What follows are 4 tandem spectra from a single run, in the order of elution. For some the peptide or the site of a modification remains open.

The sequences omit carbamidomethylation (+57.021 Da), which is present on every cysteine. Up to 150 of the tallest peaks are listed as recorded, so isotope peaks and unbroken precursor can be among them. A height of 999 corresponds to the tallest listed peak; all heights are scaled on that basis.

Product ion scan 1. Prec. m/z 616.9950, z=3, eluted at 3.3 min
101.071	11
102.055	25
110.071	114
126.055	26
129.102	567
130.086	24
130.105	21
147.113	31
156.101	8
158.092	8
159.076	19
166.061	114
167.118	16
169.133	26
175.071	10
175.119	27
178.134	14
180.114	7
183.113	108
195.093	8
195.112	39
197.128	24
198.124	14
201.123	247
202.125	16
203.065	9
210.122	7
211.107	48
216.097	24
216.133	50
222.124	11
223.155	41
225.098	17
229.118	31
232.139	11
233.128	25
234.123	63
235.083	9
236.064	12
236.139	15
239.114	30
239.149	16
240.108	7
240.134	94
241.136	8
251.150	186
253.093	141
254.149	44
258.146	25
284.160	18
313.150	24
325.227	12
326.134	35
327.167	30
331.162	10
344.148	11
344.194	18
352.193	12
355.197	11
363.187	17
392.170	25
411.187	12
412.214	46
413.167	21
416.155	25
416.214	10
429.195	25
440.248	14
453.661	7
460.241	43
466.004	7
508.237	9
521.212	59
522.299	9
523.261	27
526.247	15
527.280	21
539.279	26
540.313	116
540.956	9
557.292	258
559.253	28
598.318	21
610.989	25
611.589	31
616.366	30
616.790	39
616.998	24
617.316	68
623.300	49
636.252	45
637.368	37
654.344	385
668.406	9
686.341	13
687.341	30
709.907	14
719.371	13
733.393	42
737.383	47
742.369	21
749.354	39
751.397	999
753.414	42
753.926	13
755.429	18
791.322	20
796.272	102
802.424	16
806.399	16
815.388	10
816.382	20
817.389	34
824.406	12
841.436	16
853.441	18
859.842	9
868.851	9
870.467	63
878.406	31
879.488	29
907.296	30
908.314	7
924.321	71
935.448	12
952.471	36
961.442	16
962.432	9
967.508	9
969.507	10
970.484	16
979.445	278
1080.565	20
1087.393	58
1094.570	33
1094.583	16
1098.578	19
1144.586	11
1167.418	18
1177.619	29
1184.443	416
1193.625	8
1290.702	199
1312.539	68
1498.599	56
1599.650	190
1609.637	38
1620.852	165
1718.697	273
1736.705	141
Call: EVDSKPVSQKPPPPSEK
Match confidence: near certain, 99%
Explained peaks: [(101.071, "immonium Q"), (102.055, "a1"), (129.102, "y1-H2O"), (130.086, "y1-NH3"), (130.105, "y1-H2O iso1"), (147.113, "y1"), (201.123, "a2"), (202.125, "a2 iso1"), (211.107, "b2-H2O"), (229.118, "b2"), (258.146, "y2-H2O"), (284.160, "internal PVS"), (313.150, "internal DSK-H2O"), (326.134, "b3-H2O"), (331.162, "internal DSK"), (344.148, "b3"), (344.194, "internal SQK"), (363.187, "y3"), (411.187, "internal PPSE"), (413.167, "b4-H2O"), (440.248, "y8 2+"), (460.241, "y4"), (508.237, "internal PPPSE"), (539.279, "y5-H2O"), (540.313, "internal PVSQK"), (540.956, "y15 3+"), (557.292, "y5"), (598.318, "b11 2+"), (610.989, "prec-H2O 3+"), (616.998, "prec 3+"), (637.368, "internal PVSQKP"), (654.344, "y6"), (709.907, "y13 2+"), (733.393, "y7-H2O"), (737.383, "b7-H2O"), (751.397, "y7"), (753.414, "y14 2+"), (802.424, "y15-NH3 2+"), (824.406, "b8-H2O"), (879.488, "y8"), (952.471, "b9-H2O"), (970.484, "b9"), (1080.565, "b10-H2O"), (1094.583, "y10"), (1098.578, "b10"), (1177.619, "b11-H2O"), (1290.702, "y12"), (1620.852, "y15")]

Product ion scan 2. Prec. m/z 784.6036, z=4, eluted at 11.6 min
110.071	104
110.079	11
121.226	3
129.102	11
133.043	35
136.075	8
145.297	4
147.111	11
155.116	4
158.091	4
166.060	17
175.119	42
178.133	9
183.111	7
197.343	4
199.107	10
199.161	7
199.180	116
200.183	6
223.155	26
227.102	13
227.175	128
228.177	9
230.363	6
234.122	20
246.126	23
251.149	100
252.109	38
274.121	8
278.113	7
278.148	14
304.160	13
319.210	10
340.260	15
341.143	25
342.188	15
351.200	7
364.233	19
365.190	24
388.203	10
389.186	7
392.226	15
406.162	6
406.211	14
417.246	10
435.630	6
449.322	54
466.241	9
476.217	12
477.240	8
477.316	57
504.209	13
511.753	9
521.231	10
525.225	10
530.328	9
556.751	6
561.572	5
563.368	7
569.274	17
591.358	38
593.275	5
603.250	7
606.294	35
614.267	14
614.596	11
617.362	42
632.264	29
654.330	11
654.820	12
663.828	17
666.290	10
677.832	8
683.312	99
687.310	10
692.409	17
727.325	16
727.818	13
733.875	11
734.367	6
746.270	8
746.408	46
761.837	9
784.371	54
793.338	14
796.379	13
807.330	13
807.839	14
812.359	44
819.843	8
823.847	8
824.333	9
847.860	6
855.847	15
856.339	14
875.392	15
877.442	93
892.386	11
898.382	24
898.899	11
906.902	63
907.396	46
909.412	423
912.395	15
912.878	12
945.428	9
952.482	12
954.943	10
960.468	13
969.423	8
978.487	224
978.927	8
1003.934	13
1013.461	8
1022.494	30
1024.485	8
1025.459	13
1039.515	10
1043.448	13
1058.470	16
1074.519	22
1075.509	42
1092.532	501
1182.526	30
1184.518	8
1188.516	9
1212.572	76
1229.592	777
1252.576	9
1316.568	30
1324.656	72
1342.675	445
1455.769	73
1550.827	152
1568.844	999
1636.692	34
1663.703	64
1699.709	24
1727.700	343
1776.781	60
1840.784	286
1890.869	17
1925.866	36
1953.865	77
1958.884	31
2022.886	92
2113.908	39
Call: NARPEDLM(ox)NMQHCNLLCLPENYQMK
Match confidence: toss-up, 60%
Not ruled out: NARPEDLMNM(ox)QHCNLLCLPENYQMK, toss-up, 40%
These differ only in where the modification sits.
Explained peaks for the leading candidate: [(110.071, "immonium H"), (129.102, "y1-H2O"), (133.043, "immonium C(cam)"), (136.075, "immonium Y"), (147.111, "y1"), (158.091, "a2"), (341.143, "internal PEN"), (342.188, "b3"), (388.203, "y3-H2O"), (389.186, "y3-NH3"), (406.211, "y3"), (504.209, "internal PENY"), (511.753, "y8 2+"), (525.225, "internal HCNL"), (569.274, "y4"), (614.267, "b15 3+"), (614.596, "b15 3+ iso1"), (632.264, "internal PENYQ"), (683.312, "b6"), (727.325, "b12 2+"), (807.330, "b13 2+"), (807.839, "b13 2+ iso1"), (812.359, "y6"), (855.847, "b14-NH3 2+"), (892.386, "y7-NH3"), (909.412, "y7"), (1022.494, "y8"), (1182.526, "y9"), (1188.516, "b10"), (1252.576, "b11-CH4SO"), (1316.568, "b11"), (1663.703, "b14-CH4SO"), (1699.709, "a14"), (1727.700, "b14"), (1776.781, "b15-CH4SO"), (1840.784, "b15"), (1925.866, "a16"), (1953.865, "b16"), (2113.908, "b17")]

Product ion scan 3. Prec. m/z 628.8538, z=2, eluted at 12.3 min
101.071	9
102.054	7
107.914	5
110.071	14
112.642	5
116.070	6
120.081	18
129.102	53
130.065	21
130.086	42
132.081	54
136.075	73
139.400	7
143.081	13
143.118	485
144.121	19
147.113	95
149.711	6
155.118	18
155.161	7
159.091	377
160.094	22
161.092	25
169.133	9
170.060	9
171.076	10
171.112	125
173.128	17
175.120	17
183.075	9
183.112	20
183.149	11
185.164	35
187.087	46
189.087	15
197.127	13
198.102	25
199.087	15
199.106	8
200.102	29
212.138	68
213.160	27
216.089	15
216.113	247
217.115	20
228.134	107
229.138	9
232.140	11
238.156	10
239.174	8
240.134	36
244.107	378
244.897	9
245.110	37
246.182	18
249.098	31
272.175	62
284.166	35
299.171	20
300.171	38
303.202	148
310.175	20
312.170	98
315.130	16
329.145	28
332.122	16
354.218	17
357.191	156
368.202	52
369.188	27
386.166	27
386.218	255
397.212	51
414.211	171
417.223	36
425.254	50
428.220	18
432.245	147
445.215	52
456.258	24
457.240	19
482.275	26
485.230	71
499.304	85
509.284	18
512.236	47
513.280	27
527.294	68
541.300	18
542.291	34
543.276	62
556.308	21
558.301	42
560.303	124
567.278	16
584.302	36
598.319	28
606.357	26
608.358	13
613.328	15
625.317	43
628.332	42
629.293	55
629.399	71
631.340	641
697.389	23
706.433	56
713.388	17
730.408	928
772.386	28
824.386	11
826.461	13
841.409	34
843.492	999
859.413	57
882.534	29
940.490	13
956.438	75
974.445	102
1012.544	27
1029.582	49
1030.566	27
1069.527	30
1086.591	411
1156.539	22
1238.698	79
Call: GIGWLVAQEGVK
Match confidence: near certain, 99%
Explained peaks: [(101.071, "immonium Q"), (102.054, "immonium E"), (129.102, "y1-H2O"), (130.086, "y1-NH3"), (143.118, "a2"), (144.121, "a2 iso1"), (147.113, "y1"), (159.091, "immonium W"), (160.094, "immonium W iso1"), (171.112, "b2"), (185.164, "internal LV-CO"), (200.102, "internal AQ"), (213.160, "internal LV"), (216.113, "internal GW-CO"), (217.115, "internal GW-CO iso1"), (228.134, "b3"), (229.138, "b3 iso1"), (244.107, "internal GW"), (245.110, "internal GW iso1"), (246.182, "y2"), (272.175, "internal WL-CO"), (299.171, "internal VAQ"), (300.171, "internal WL"), (303.202, "y3"), (315.130, "internal QEG"), (329.145, "internal AQE"), (357.191, "y7-NH3 2+"), (386.166, "internal AQEG"), (386.218, "a4"), (414.211, "b4"), (432.245, "y4"), (456.258, "internal GWLV"), (499.304, "a5"), (509.284, "b5-H2O"), (527.294, "b5"), (542.291, "y5-H2O"), (543.276, "y5-NH3"), (560.303, "y5"), (608.358, "b6-H2O"), (613.328, "y6-H2O"), (631.340, "y6"), (713.388, "y7-NH3"), (730.408, "y7"), (826.461, "y8-NH3"), (843.492, "y8"), (1012.544, "y9-NH3"), (1086.591, "y10")]

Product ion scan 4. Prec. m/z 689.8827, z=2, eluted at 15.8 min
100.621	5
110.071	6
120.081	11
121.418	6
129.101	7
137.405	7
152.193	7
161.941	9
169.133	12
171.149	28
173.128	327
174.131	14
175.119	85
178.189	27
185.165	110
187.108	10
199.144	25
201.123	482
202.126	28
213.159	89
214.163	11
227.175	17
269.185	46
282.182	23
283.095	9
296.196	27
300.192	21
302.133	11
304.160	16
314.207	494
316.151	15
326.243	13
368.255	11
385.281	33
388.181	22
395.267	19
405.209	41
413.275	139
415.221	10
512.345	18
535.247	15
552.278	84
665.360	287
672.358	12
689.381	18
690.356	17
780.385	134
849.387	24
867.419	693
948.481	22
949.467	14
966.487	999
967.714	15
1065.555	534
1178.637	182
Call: SLLVVSDLFTER
Match confidence: near certain, 99%
Explained peaks: [(120.081, "immonium F"), (171.149, "internal VV-CO"), (173.128, "a2"), (174.131, "a2 iso1"), (175.119, "y1"), (185.165, "internal LV-CO"), (187.108, "internal VS"), (199.144, "internal VV"), (201.123, "b2"), (202.126, "b2 iso1"), (213.159, "internal LV"), (214.163, "internal LV iso1"), (227.175, "internal LL"), (296.196, "b3-H2O"), (302.133, "internal VSD"), (304.160, "y2"), (314.207, "b3"), (316.151, "internal SDL"), (326.243, "internal LLV"), (385.281, "a4"), (388.181, "y3-NH3"), (395.267, "b4-H2O"), (405.209, "y3"), (413.275, "b4"), (512.345, "b5"), (535.247, "y4-NH3"), (552.278, "y4"), (665.360, "y5"), (780.385, "y6"), (867.419, "y7"), (948.481, "y8-H2O"), (949.467, "y8-NH3"), (966.487, "y8"), (1065.555, "y9"), (1178.637, "y10")]

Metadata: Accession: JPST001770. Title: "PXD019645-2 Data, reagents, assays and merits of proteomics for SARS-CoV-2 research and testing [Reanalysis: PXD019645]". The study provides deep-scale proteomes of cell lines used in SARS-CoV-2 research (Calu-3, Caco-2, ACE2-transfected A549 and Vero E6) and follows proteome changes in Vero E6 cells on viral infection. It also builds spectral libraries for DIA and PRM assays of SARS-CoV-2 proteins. Proteins were subjected to digestion with trypsin. The mass spectrometer was Orbitrap Fusion Lumos.